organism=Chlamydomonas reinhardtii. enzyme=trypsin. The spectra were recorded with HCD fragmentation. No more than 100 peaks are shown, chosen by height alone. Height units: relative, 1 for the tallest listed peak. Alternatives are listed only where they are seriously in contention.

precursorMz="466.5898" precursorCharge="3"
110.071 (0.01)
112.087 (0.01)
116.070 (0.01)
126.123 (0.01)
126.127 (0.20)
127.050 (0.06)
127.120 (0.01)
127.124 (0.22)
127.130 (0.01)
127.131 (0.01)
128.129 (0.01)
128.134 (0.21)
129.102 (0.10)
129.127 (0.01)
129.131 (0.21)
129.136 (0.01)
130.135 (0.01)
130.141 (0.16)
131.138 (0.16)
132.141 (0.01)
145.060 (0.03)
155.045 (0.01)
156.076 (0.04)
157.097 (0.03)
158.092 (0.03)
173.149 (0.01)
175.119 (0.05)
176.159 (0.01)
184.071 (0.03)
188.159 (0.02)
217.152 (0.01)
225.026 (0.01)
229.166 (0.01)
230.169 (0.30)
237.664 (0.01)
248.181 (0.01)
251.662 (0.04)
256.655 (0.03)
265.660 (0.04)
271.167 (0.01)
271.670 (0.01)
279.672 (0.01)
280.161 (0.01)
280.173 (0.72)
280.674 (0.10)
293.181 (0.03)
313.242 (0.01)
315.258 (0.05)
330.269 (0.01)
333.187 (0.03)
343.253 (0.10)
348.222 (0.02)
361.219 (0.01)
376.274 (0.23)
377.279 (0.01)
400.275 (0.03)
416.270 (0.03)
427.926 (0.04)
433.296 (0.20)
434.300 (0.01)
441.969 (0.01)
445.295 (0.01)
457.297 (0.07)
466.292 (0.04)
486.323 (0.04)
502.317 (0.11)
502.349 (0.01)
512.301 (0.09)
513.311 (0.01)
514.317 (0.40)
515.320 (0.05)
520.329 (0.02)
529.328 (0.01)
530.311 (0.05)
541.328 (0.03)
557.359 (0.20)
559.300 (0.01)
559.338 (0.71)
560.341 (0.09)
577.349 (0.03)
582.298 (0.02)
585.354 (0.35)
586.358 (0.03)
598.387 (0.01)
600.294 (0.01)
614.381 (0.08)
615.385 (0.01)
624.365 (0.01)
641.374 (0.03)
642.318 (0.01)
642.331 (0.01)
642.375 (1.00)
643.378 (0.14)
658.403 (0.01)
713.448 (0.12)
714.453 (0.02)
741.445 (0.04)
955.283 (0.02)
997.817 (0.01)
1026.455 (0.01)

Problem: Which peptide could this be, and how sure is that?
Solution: {"[TMT6plex]-LGGGAGVGS[Phospho]GK[TMT6plex]": "99%"}

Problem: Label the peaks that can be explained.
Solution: y1 at 376.274; y2 at 433.296; y2++ at 217.152; y3 at 600.294; b1 at 343.253; b2 at 400.275; b3 at 457.297; b4 at 514.317; b5 at 585.354; b6 at 642.375; b7 at 741.445; y2-NH3 at 416.270; y3-H3PO4 at 502.317; y3-H3PO4++ at 251.662; y4-H3PO4 at 559.338; y4-H3PO4++ at 280.173; y5-H3PO4 at 658.403; b6-H2O at 624.365; a1 at 315.258; a4 at 486.323; a5 at 557.359; a6 at 614.381; a7 at 713.448; internal GV-CO at 129.102; internal GV at 157.097; internal GS[Phospho] at 225.026; whole tag at 230.169; tag reporter at 126.123; tag reporter at 126.127; tag reporter at 127.120; tag reporter at 127.124; tag reporter at 127.130; tag reporter at 127.131; tag reporter at 128.129; tag reporter at 128.134; tag reporter at 129.127; tag reporter at 129.131; tag reporter at 129.136; tag reporter at 130.135; tag reporter at 130.141; tag reporter at 131.138; tag reporter iso1 at 132.141; y4-H3PO4++ iso1 at 280.674; y1 iso1 at 377.279; y2 iso1 at 434.300; b4 iso1 at 515.320; y4-H3PO4 iso1 at 560.341; b5 iso1 at 586.358; a6 iso1 at 615.385; b6 iso1 at 643.378; a7 iso1 at 714.453

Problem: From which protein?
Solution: Protein kinase domain-containing protein (CHLRE_14g626466v5, A0A2K3CYC2), residues 621 to 631.

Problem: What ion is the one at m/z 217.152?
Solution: m/z 217.152 represents y2++, namely the last 2 residues (GK), charge 2+.